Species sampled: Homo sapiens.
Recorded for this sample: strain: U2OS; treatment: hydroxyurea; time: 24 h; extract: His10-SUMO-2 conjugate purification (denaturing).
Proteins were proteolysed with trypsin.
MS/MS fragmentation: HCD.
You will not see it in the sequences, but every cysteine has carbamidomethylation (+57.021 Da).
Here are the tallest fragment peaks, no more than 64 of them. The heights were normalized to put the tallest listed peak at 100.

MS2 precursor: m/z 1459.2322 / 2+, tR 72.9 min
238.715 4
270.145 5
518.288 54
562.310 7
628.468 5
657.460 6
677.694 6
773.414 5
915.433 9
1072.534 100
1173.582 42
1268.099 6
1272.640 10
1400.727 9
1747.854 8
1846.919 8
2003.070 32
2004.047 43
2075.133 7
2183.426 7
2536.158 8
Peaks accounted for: 270.145 -> internal PTA | 915.433 -> b9 | 1072.534 -> y10 | 1173.582 -> y11 | 1268.099 -> y24^2 | 1272.640 -> y12 | 1400.727 -> y13
Leading candidate: LPTAPFGCAPGTSFLQVTPPTSQNTTAR
Confidence: tentative
Precursor neutral mass: 2916.450 Da